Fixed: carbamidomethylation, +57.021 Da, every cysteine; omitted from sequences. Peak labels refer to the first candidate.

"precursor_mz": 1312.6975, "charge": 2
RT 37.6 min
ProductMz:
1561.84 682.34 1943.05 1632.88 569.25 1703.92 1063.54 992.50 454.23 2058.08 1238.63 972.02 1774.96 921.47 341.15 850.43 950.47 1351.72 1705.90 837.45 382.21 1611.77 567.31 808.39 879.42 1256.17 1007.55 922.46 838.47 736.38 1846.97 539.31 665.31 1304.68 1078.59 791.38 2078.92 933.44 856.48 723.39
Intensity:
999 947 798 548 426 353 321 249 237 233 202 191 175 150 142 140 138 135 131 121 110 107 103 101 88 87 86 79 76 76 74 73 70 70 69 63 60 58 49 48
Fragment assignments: 1561.84 (y_14), 682.34 (b_6), 1943.05 (y_19), 1632.88 (y_15), 569.25 (internal PENLD), 1703.92 (y_16), 1063.54 (b_11), 992.50 (b_10), 454.23 (b_4), 2058.08 (y_20), 1238.63 (y_11), 972.02 (y_19^2), 1774.96 (y_17), 921.47 (b_9), 341.15 (internal PEN), 850.43 (b_8), 1351.72 (y_12), 837.45 (y_7), 382.21 (internal PAAAA), 567.31 (b_5), 1256.17 (y_24^2), 1007.55 (y_9), 665.31 (b_6-NH3), 1078.59 (y_10)
Interpretation: IPENLDPAAAAPLLCAGITTYSPLR (near certain)
Modified residues: only the fixed ones
Molecular formula: C117H190N30O36S
Intensity explained: 84%
Neutral mass: 2623.380 Da
Order not shown by the fragments: P2-N4, P7-A8, P12-L13, G17-I18, T19-R25

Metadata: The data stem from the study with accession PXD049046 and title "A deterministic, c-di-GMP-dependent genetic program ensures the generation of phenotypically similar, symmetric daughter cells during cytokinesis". Sample origin: Myxococcus xanthus. Sample details: material: cells; treatment: biotin 100 µM and cephalexin 35 µg/ml; time: 4 h; medium: 1% CTT liquid medium; extract: streptavidin enrichment of biotinylated proteins, on-bead tryptic digest. The digest was prepared with trypsin. Precursors were fragmented using HCD; instrument: Orbitrap Exploris 480.